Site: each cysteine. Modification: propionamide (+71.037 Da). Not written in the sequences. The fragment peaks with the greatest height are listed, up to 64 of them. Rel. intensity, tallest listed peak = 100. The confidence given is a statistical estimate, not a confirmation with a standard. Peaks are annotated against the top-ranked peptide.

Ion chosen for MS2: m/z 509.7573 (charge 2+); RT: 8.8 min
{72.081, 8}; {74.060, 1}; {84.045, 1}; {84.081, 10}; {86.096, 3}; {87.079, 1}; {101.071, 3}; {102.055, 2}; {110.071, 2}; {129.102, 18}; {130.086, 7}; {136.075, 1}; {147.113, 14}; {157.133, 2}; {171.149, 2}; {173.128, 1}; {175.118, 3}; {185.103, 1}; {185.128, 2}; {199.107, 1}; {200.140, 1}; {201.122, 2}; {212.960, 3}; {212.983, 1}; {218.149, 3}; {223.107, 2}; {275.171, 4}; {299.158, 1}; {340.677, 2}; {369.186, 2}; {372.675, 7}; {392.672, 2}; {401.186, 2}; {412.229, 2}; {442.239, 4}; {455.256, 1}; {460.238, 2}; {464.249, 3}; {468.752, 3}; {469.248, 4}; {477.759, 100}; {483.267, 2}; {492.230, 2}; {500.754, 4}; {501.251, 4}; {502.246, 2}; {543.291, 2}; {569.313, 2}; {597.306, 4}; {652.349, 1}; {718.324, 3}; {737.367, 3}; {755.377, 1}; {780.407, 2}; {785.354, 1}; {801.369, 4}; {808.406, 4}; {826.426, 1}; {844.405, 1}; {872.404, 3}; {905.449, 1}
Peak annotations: {"y(1) +K": 147.113, "y(2) +A": 218.149, "y(3) +G": 275.171, "b(1) +(fo)-R": 185.103, "b(3) +VQ": 412.229, "b(4) +A": 483.267, "b(5) +N": 597.306, "b(5)(2+)": 299.158, "b(6)(2+) +M(ox)": 372.675, "b(7) +G": 801.369, "b(7)(2+)": 401.186, "b(8) +A": 872.404, "y(1)-H2O": 129.102, "y(1)-NH3": 130.086, "y(2)-H2O": 200.140, "y(2)-NH3": 201.122, "y(6)-CH4SO": 543.291, "y(7)-NH3": 718.324, "b(7)-CH4SO": 737.367, "b(7)-NH3(2+)": 392.672, "b(8)-CH4SO": 808.406, "a(5)": 569.313, "a(8)": 844.405, "parent-CH4SO(2+)": 477.759, "parent-H2O(2+)": 500.754, "V immonium": 72.081, "Q-NH3 immonium": 84.045, "K-NH3 immonium": 84.081, "Q immonium": 101.071, "parent-H2O(2+) M+1": 501.251}
Suggested sequence: (fo)-RVQANM(ox)GAK - 85%
Formula: C40H71N15O14S | Theoretical neutral mass: 1017.5026 Da | Explained intensity: 79% | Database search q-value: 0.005 | Measured neutral mass: 1017.500 Da | Stretches of unproven order: V2-Q3

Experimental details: Source organism: Bos taurus. Sample details: strain: German Holstein; material: kidney cortex and medulla; medium: total mixed ration, 15% crude protein. Cleavage enzyme: trypsin. The mass spectrometer was Q Exactive HF.